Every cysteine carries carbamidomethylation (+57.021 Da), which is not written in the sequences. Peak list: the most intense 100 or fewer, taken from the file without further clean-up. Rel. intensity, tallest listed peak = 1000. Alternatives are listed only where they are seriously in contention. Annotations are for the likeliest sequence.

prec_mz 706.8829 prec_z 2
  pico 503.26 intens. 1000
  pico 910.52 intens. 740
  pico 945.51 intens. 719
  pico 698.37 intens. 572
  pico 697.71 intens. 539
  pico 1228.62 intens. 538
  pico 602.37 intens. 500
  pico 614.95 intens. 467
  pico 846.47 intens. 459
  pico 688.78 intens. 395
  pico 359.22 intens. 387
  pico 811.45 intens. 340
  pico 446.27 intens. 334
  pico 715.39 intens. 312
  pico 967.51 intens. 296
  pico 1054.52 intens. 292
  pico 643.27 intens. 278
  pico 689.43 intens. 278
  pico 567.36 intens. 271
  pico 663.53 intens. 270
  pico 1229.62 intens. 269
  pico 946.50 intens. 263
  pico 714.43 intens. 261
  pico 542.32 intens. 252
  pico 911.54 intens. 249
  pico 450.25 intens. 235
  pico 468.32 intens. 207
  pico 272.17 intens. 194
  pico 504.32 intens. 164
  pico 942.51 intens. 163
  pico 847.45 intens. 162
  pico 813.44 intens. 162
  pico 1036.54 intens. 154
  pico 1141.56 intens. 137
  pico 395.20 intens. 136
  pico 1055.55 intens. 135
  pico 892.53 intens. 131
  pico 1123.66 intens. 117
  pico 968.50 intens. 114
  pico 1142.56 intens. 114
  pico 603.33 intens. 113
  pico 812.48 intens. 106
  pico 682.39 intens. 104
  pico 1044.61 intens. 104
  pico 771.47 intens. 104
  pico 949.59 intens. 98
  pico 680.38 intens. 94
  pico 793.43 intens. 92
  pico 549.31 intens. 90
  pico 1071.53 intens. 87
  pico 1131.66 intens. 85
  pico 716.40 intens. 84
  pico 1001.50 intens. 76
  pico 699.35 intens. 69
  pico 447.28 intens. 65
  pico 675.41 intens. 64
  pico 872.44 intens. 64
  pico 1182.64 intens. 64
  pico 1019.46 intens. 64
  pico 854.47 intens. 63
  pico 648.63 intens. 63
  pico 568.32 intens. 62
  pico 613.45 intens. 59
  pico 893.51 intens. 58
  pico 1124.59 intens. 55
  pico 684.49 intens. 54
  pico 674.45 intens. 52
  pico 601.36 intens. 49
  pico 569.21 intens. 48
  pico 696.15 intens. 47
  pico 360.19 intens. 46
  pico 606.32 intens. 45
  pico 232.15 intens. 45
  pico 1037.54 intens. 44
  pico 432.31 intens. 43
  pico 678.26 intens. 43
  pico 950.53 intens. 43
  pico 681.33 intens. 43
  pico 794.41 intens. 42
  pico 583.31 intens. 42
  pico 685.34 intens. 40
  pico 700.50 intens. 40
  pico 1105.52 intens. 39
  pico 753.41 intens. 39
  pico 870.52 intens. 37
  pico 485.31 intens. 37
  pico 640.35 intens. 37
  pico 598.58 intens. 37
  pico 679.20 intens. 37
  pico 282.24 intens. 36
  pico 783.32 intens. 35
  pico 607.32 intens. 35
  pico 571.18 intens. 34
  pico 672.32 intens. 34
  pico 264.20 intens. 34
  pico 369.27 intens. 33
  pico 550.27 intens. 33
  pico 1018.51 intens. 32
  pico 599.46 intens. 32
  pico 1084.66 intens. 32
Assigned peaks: 272.17 (y2), 359.22 (y3), 446.27 (y4), 503.26 (y5), 602.37 (y6), 715.39 (y7), 846.47 (y8), 945.51 (y9), 1044.61 (y10), 1131.66 (y11), 1228.62 (y12), 614.95 (y12^2), 663.53 (y13^2), 282.24 (b3), 369.27 (b4), 468.32 (b5), 567.36 (b6), 811.45 (b8), 910.52 (b9), 967.51 (b10), 1054.52 (b11), 1141.56 (b12), 485.31 (y5-H2O), 264.20 (b3-H2O), 450.25 (b5-H2O), 549.31 (b6-H2O), 680.38 (b7-H2O), 793.43 (b8-H2O), 892.53 (b9-H2O), 949.59 (b10-H2O), 1036.54 (b11-H2O), 1123.66 (b12-H2O), 697.71 (precursor-H2O^2), 360.19 (y3 iso1), 447.28 (y4 iso1), 504.32 (y5 iso1), 568.32 (b6 iso1), 603.33 (y6 iso1), 681.33 (b7-H2O iso1), 716.40 (y7 iso1), 794.41 (b8-H2O iso1), 812.48 (b8 iso1), 847.45 (y8 iso1), 893.51 (b9-H2O iso1), 911.54 (b9 iso1), 946.50 (y9 iso1), 950.53 (b10-H2O iso1), 968.50 (b10 iso1), 1037.54 (b11-H2O iso1), 1055.55 (b11 iso1), 1124.59 (b12-H2O iso1), 1142.56 (b12 iso1), 1229.62 (y12 iso1)
Matches: {"SPPSVVMLVGSSPR": 0.99}
PTMs: none
Formula: C61H105N17O19S
Theoretical neutral mass: 1411.7493 Da
Cleavages seen: 12 of 13
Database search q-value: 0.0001
Order taken from the database: P13-R14

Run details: Sample conditions: run type: standard; material: synthetic tryptic peptide pool. The instrument was Orbitrap Fusion ETD, and the fragmentation method was CID. Low-resolution MS/MS; allow 0.5 m/z on fragment masses. The peptides are synthetic standards.